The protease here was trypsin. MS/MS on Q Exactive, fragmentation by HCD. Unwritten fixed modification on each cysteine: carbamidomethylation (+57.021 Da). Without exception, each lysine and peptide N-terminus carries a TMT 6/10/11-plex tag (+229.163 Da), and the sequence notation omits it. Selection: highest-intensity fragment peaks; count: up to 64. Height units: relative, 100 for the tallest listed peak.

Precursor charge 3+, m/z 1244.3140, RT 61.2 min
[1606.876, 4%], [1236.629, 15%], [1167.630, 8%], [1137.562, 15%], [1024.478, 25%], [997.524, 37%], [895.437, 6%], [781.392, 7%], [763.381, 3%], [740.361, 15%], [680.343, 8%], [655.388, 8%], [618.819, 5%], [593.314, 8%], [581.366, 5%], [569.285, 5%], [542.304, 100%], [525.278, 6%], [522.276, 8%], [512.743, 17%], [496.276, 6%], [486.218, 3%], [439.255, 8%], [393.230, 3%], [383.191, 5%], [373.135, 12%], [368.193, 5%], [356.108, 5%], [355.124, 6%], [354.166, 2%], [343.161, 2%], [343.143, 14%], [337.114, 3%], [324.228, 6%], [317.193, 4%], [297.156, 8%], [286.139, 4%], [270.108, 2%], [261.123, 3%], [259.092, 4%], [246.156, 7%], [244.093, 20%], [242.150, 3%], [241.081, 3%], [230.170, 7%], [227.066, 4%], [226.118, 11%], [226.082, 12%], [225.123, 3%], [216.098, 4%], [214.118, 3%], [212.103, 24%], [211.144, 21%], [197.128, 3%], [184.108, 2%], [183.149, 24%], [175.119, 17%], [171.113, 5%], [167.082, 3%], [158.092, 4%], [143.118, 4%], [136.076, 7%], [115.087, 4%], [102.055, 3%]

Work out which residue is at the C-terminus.
R, arginine.

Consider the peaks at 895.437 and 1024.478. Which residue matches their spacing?
The gap comes to 129.041. The residue that fits is glutamate (E), residue mass 129.043.

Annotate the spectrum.
- y1 +R, 175.119
- y2 +A, 246.156
- y3 +A, 317.193
- y5 +PQ, 542.304
- y6 +I, 655.388
- y9 +PNM, 997.524
- y11 +GI, 1167.630
- b1 +Y, 393.230
- b2 +E, 522.276
- b3 +A, 593.314
- b4 +S, 680.343
- b5 +T, 781.392
- b6 +N, 895.437
- b7 +E, 1024.478
- b8 +L, 1137.562
- b9 +V, 1236.629
- y1-NH3, 158.092
- y5-NH3, 525.278
- b5-H2O, 763.381
- int(LG-CO), 143.118
- int(LG), 171.113
- int(PI-CO), 183.149
- int(PN-CO), 184.108
- int(PI), 211.144
- int(PN), 212.103
- int(VN), 214.118
- int(TN), 216.098
- int(NE-H2O), 226.082
- int(PQ), 226.118
- int(EE-H2O), 241.081
- int(GIA), 242.150
- int(NE), 244.093
- int(EE), 259.092
- int(YP), 261.123
- int(IDG), 286.139
- int(PQA), 297.156
- int(PII), 324.228
- int(PNM), 343.143
- int(VNE), 343.161
- int(NEE-H2O), 355.124
- int(PQAA), 368.193
- int(NEE), 373.135
- int(DGIP), 383.191
- int(PIID), 439.255
- int(NEEL), 486.218
- int(PIIDG), 496.276
- imm E, 102.055
- imm Y, 136.076
- tag ion, 230.170

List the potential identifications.
YEASTNELVNEELGIAYPIIDGIPNMIPQAAR
Estimated confidence: confident, 99%
Other contenders: none in contention

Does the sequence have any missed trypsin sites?
Zero missed sites.

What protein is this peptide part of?
Protein preY, mitochondrial (Pyurf, Q9D1C3), residues 67 to 98.

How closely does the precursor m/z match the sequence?
m/z (calc) = 1244.3115; error = +2.0 ppm.

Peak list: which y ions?
y1, y2, y3, y5, y6, y9 and y11.